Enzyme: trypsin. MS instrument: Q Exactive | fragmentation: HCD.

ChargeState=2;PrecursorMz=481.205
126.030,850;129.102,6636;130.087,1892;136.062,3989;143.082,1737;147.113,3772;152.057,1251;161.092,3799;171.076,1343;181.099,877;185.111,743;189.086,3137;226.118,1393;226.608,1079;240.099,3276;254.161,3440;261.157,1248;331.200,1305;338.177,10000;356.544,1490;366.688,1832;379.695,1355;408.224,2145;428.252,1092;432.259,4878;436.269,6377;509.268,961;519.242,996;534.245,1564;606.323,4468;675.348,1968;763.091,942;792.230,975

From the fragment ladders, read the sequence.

From precursor m/z 481.205 and charge 2+, the neutral mass comes to 960.395 Da.

y series (read from the C-terminus; start 19.018, water plus a proton):
y1 147.113: +128.095 = K
y2 261.157: +114.044 = N
y3 408.224: +147.067 = F
y4 509.268: +101.044 = T
y5 606.323: +97.055 = P
Beyond the last y ion, up to the whole peptide (MH+): 355.08 = residues left unassigned

Result: <355.08>PTFNK, incomplete where a mass is shown.

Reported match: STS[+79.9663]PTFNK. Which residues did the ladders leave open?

- STS[+79.9663]: calculated 355.078, observed 355.08
Its calculated mass is 960.395 Da, and the precursor gives 960.395.

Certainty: very strong
Peak assignments:
| m/z | ion |
|---|---|
| 147.113 | y1 |
| 261.157 | y2 |
| 408.224 | y3 |
| 509.268 | y4 |
| 606.323 | y5 |
| 189.086 | b2 |
| 129.102 | y1-H2O |
| 130.087 | y1-NH3 |
| 675.348 | y6-H3PO4 |
| 338.177 | y6-H3PO4++ |
| 171.076 | b2-H2O |
| 161.092 | a2 |